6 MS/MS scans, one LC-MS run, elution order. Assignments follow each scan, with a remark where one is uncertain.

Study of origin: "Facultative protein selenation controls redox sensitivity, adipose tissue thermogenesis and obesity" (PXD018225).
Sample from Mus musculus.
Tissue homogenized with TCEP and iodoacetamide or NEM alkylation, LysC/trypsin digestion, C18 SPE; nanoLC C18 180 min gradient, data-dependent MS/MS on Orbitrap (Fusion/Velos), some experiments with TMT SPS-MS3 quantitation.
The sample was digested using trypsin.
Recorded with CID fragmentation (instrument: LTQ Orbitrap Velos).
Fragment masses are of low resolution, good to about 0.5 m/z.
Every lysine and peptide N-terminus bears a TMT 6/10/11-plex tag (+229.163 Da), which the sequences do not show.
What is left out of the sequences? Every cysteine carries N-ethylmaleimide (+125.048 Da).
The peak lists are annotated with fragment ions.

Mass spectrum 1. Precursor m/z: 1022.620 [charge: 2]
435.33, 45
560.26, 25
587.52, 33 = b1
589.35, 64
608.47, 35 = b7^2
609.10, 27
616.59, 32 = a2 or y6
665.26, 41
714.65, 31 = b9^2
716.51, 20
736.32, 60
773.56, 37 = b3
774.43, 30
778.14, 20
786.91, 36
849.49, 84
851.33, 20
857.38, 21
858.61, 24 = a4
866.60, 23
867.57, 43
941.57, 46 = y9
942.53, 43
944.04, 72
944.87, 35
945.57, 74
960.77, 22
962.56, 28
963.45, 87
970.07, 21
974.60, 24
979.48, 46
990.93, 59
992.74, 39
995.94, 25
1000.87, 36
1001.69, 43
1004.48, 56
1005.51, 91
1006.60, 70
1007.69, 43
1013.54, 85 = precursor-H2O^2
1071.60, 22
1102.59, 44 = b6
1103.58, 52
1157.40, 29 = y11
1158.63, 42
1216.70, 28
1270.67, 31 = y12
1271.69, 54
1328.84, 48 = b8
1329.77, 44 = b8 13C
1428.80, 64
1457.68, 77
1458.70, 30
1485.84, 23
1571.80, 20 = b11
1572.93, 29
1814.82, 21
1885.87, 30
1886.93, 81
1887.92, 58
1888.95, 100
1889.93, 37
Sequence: KGEISELLVGSPSIR with an M+1 precursor - very high
Explained intensity: 20%
Taxon: Mus musculus

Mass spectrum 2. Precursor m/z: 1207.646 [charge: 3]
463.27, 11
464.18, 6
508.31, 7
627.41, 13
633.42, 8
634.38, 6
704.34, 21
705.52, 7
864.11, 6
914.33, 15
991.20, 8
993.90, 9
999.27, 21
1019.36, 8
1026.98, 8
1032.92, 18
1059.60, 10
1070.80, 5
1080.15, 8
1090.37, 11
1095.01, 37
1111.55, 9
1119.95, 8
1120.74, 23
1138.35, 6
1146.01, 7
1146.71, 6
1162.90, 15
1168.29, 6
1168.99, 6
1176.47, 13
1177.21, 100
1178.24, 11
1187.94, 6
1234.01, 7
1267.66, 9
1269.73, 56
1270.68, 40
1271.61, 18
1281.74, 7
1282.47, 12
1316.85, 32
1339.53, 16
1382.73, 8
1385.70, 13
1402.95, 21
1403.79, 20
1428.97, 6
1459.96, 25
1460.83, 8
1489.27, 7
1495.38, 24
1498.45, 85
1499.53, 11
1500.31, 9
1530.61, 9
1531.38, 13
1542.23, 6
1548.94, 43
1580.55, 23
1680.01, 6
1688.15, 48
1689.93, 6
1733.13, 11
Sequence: no peptide assigned

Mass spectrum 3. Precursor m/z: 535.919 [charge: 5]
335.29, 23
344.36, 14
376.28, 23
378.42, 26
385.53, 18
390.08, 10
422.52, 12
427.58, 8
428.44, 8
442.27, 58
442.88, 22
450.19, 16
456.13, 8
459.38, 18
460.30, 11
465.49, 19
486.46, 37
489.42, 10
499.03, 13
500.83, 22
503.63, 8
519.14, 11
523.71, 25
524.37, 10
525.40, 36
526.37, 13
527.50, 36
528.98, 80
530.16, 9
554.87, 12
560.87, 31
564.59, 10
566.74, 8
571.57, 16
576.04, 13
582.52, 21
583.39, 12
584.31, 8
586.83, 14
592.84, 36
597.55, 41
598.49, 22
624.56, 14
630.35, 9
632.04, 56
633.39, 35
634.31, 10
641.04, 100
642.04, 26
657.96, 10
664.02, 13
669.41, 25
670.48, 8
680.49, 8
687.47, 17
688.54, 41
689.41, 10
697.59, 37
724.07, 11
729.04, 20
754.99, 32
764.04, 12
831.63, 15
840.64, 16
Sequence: no confident match

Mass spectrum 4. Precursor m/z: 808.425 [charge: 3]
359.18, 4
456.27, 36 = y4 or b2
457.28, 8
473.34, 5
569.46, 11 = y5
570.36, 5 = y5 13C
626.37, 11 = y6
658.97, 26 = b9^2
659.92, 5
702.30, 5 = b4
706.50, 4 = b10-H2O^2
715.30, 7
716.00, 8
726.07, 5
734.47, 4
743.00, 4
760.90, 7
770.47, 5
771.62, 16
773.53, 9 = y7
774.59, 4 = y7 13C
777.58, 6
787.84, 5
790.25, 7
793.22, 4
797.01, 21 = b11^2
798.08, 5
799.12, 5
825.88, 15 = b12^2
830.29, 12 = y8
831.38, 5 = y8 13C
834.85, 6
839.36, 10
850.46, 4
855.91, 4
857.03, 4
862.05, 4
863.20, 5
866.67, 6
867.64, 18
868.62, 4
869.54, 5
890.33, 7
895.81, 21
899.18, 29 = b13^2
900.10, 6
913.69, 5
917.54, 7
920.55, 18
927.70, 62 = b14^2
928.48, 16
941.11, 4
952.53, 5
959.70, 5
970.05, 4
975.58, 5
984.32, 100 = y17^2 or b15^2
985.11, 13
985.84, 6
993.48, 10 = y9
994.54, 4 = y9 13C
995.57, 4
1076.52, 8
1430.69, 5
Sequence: EPFVLEENEIYGFGLPSPR with an M+1 precursor - high
Explained intensity: 54%
Taxon: Mus musculus

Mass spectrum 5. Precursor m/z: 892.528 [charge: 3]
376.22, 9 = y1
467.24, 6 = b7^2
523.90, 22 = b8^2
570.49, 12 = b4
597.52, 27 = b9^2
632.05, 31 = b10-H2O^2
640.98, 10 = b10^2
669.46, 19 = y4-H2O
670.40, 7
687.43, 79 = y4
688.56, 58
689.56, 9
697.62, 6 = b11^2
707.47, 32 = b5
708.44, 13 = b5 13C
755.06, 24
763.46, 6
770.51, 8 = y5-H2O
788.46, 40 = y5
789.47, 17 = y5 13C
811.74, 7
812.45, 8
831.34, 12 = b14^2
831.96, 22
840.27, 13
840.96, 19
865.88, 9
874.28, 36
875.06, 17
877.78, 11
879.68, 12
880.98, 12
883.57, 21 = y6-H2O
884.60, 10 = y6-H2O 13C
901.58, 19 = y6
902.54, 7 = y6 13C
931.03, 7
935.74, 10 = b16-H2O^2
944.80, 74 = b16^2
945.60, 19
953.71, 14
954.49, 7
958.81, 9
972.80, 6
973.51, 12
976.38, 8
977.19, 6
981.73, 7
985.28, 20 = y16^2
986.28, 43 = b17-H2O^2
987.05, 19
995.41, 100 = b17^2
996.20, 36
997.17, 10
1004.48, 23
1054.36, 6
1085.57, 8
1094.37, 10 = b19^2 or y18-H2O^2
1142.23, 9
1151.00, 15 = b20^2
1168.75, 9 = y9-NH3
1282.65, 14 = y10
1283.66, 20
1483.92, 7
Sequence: GIAVHPELFSID(-18.01)NGLLTPTLK - low / GIAVHPELFS(-18.01)IDNGLLTPTLK - very low

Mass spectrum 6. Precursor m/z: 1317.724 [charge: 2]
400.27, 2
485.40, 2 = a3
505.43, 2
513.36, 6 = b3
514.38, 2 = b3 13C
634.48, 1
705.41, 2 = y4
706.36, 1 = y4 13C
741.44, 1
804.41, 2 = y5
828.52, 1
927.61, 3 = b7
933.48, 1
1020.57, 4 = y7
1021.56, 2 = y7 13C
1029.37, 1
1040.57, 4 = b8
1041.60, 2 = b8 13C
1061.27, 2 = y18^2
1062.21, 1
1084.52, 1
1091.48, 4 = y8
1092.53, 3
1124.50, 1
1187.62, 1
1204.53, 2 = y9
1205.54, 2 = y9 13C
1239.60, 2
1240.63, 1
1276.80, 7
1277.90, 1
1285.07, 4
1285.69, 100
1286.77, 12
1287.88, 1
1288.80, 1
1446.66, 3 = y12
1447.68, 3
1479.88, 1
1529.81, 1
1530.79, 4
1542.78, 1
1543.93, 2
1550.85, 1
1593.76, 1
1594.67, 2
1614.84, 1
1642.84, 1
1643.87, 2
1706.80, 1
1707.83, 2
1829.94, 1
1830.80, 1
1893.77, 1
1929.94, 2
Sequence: LGIPMSVLM(+15.99)GANIASEVAEEK with an M+1 precursor - moderate / LGIPMSVLM(+15.99)GAN(+0.98)IASEVAEEK - very low
Taxon: Mus musculus